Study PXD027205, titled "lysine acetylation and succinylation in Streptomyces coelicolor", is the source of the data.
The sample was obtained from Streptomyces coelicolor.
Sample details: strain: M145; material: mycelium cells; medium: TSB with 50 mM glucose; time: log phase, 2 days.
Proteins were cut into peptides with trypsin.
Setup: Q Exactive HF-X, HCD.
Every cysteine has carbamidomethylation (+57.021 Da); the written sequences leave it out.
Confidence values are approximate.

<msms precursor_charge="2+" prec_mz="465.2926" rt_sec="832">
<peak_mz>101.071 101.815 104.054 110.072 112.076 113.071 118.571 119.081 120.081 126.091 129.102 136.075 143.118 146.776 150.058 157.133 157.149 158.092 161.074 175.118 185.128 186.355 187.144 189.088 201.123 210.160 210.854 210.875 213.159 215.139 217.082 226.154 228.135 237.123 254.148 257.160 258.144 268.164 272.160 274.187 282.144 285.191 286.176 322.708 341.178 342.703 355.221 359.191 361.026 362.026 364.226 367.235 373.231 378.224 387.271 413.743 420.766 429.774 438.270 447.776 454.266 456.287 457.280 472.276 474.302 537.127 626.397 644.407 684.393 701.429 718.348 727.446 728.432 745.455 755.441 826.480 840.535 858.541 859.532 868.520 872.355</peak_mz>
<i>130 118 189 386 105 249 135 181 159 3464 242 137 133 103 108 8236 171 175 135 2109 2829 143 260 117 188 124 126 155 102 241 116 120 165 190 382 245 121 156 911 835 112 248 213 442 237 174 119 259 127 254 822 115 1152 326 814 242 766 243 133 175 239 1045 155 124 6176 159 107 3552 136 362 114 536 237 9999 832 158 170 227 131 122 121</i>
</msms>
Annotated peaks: 175.118 -> y1, 274.187 -> y2, 387.271 -> y3, 474.302 -> y4, 644.407 -> y5, 322.708 -> y5++, 745.455 -> y6, 373.231 -> y6++, 858.541 -> y7, 429.774 -> y7++, 185.128 -> b2, 286.176 -> b3, 272.160 -> b5++, 158.092 -> y1-NH3, 257.160 -> y2-NH3, 457.280 -> y4-NH3, 626.397 -> y5-H2O, 727.446 -> y6-H2O, 728.432 -> y6-NH3, 364.226 -> y6-H2O++, 840.535 -> y7-H2O, 420.766 -> y7-H2O++, 268.164 -> b3-H2O, 438.270 -> b4-H2O, 157.133 -> a2, 187.144 -> int. LT-CO, 201.123 -> int. SL, 213.159 -> int. LV, 215.139 -> int. LT, 258.144 -> int. K(ac)S, 341.178 -> int. TK(ac)S-H2O, 359.191 -> int. TK(ac)S, 472.276 -> int. LTK(ac)S, 126.091 -> Imm-K(ac)-NH3, 143.118 -> Imm-K(ac)
Top hit: ALTK(ac)SLVR
Estimated confidence: 0.99
Competing matches: none close
Chemical formula: C41H76N12O12 | Precursor mass error: +0.1 ppm | Intensity explained: 83% | Bonds covered: 7 of 7 | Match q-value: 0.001 | Neutral mass: 928.571 Da | Order not fixed by the main ion series: none